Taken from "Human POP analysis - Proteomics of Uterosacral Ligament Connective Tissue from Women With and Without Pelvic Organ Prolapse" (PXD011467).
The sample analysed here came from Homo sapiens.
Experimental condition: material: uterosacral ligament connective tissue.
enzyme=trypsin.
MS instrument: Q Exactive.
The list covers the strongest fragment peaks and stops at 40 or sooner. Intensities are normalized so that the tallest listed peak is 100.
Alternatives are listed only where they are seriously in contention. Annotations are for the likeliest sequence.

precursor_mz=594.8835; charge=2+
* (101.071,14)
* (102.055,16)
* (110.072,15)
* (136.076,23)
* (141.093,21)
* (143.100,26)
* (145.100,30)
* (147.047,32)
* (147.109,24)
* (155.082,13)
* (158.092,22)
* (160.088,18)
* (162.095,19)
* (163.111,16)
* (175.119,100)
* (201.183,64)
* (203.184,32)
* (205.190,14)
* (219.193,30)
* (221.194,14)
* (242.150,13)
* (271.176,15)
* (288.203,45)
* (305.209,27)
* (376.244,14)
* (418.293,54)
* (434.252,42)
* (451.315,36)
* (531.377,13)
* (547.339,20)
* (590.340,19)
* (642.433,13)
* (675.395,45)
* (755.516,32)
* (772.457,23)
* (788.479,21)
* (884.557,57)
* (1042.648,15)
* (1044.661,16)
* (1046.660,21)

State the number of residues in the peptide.
7 residues.

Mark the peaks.
mz,ion
175.119,y1
288.203,y2
642.433,y5
755.516,y6
434.252,b1
547.339,b2
675.395,b3
788.479,b4
158.092,y1-NH3
271.176,y2-NH3
884.557,b5-NH3
101.071,immonium Q
102.055,immonium E

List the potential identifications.
[+304.2054]-EIQILLR [highly likely]

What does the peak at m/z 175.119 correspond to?
The peak at m/z 175.119 comes from y1, that is, the last residue (R), charge 1+.

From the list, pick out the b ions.
b1, b2, b3 and b4.